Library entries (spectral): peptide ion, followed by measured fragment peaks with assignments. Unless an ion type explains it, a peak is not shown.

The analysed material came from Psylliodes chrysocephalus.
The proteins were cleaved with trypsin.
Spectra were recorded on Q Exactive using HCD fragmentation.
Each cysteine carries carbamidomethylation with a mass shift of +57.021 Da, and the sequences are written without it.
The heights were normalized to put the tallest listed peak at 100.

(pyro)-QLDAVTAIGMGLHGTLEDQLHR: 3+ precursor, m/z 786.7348
173.0919:2 internal-TA
175.1191:10 y1
187.0712:3 internal-DA
197.1287:8 a2
201.1237:4 internal-VT
225.1235:11 b2
246.0907:2 internal-GMG
254.1498:5 internal-AVT-H2O
272.1604:3 internal-AVT
340.1502:58 b3
343.1960:2 internal-AVTA
383.1923:34 a4
411.1873:90 b4
425.2612:2 y3
482.2608:14 a5
510.2559:19 b5
553.3227:15 y4
593.2932:23 b6-H2O
603.3043:17 y10++
611.3036:15 b6
659.8485:2 y11++
664.3298:14 b7-H2O
668.3474:6 y5
682.3454:2 b7
688.3573:12 y12++
753.8788:9 y13++
773.3846:5 y14-H2O++
780.7284:2 precursor-H2O+++
781.4009:7 b16++
782.3890:59 y14++
797.3895:6 y6
829.9314:3 y15-H2O++
830.4241:4 y15-NH3++
838.9306:35 y15++
865.4465:3 y16-H2O++
874.4486:34 y16++
910.4757:6 y7
915.9698:10 y17-H2O++
924.9741:100 y17++
965.4957:2 y18-H2O++
965.9994:3 y18-NH3++
974.5090:17 y18++
1011.5214:7 y8
1068.5432:29 y9
1205.6024:18 y10
1375.7081:6 y12
1563.7568:3 y14
Est. probability: 0.99

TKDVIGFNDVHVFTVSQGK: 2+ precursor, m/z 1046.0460
204.1345:20 y2
215.1027:10 internal-DV
230.1501:26 b2
315.1661:10 y3-NH3
327.1660:10 b3-H2O
328.1861:5 internal-DVI
332.1943:16 y3
345.1765:40 b3
416.2490:13 a4
419.2246:73 y4
444.2455:42 b4
456.2830:17 internal-KDVI
518.2936:20 y5
529.3358:21 a5
557.3306:39 b5
614.3574:9 b6
619.3400:27 y6
761.4155:13 b7
766.4098:46 y7
767.8928:14 y14++
787.4040:15 b14++
824.4209:21 y15++
865.4794:26 y8
873.9637:21 y16++
931.4737:26 y17++
944.4720:31 b17++
990.4844:16 b9
1002.5404:38 y9
1037.0483:21 precursor-H2O++
1037.5387:38 precursor-NH3++
1089.5574:13 b10
1101.6060:22 y10
1216.6293:12 y11
1226.6146:14 b11
1325.6772:20 b12
1330.6685:32 y12
1472.7360:18 b13
1477.7423:20 y13
1534.7643:100 y14
1573.7990:13 b14
1647.8528:40 y15
1672.8645:20 b15
1861.9434:9 y17
Est. probability: 0.99

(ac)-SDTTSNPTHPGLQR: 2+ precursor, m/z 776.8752
110.0711:4 Imm-H
175.1190:23 y1
189.0867:4 internal-TS
227.0639:11 b2-H2O
303.1729:4 y2
328.1142:13 b3-H2O
346.1235:14 b3
429.1603:43 b4-H2O
447.1717:13 b4
453.2519:19 y8++
510.2708:4 y9++
516.1880:19 b5-H2O
553.7816:7 y10++
570.3348:100 y5
604.3030:4 y11++
654.8273:9 y12++
707.3898:19 y6
767.8544:11 precursor-H2O++
768.3657:25 precursor-NH3++
808.4294:8 y7
905.4962:69 y8
965.3839:7 b9-H2O
983.3884:9 b9
1019.5355:15 y9
1106.5688:16 y10
1207.5986:4 y11
Est. probability: 0.99

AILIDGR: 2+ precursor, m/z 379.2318
86.0969:79 Imm-L/I
157.1335:100 a2
158.0924:3 y1-NH3
175.1193:8 y1
185.1284:40 b2
199.1802:16 internal-IL-CO
215.1131:2 y2-NH3
227.1752:7 internal-IL
232.1404:36 y2
287.1718:4 y5++
298.2125:3 b3
330.1412:3 y3-NH3
347.1671:21 y3
460.2512:24 y4
573.3351:42 y5
Est. probability: 0.98

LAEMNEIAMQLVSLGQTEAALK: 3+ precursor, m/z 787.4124
173.1286:10 internal-SL-CO
185.1286:14 b2
185.1649:5 internal-LV-CO
201.1234:6 internal-SL
203.0850:4 internal-AM
213.1598:3 internal-LV
242.1495:4 internal-QL
244.0936:4 internal-NE
260.1064:18 internal-MQ
260.1967:9 y2
302.1339:3 internal-TEA
314.1709:15 b3
331.1433:12 internal-AMQ
331.2336:11 y3
357.1751:5 internal-NEI
375.1326:4 internal-EMN
402.2714:16 y4
444.2267:7 internal-IAMQ
445.2168:5 b4
531.3182:8 y5
559.2503:6 b5
632.3621:17 y6
671.2776:9 b6-NH3
688.2972:19 b6
784.3535:9 b7-NH3
800.4216:7 y8-NH3
801.3835:18 b7
817.4420:100 y8
855.3928:13 b8-NH3
872.4194:39 b8
930.5294:27 y9
986.4396:3 b9-NH3
999.5436:4 y10-H2O
1000.5305:4 y10-NH3
1003.4589:14 b9
1017.5580:79 y10
1114.4995:5 b10-NH3
1116.6284:28 y11
1131.5179:26 b10
1229.7157:10 y12
1244.6038:10 b11
Est. probability: 0.99